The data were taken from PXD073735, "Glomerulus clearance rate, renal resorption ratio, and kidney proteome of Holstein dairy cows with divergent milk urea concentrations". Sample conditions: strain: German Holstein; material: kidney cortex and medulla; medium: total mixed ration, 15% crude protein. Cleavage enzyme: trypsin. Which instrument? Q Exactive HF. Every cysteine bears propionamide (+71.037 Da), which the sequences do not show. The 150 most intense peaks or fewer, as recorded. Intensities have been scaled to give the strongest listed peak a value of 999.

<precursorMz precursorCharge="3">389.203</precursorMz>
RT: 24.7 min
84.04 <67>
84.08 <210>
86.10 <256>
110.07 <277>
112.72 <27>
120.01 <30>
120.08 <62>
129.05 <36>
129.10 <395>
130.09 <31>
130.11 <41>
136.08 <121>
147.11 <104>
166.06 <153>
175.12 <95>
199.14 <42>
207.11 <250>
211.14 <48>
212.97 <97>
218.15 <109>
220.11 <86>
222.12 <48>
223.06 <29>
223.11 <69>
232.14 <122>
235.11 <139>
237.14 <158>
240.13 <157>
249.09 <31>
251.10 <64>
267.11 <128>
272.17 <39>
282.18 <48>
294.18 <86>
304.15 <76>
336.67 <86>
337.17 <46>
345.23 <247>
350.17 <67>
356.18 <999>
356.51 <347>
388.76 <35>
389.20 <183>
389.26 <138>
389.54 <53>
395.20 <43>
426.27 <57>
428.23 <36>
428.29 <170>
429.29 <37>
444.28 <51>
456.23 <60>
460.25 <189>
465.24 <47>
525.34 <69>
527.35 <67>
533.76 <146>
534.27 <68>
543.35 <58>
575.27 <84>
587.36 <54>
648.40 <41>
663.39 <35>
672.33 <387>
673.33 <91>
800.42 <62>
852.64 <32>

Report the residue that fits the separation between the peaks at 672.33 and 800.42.
The observed gap, 128.09, agrees with the residue mass of lysine (K), 128.09.

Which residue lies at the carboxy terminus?
Arginine [R].

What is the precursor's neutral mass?
It comes to 1164.587 Da, via (m/z − 1.00728) × 3.

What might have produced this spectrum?
VHEKPDDLGR [99%]

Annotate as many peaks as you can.
imm(E-H2O) (84.04), imm(K-NH3) (84.08), imm(L/I) (86.10), imm(H) (110.07), y1 (175.12), y2 (232.14), b2 (237.14), y6(2+) (336.67), y6(2+) isotope (337.17), y3 (345.23), y9(3+) (356.18), y9(3+) isotope (356.51), p(3+) (389.20), p(3+) isotope (389.54), int(HEK) (395.20), y8-H2O(2+) (456.23), y4 (460.25), y8(2+) (465.24), y9(2+) (533.76), y9(2+) isotope (534.27), y5 (575.27), y6 (672.33), y6 isotope (673.33), y7 (800.42)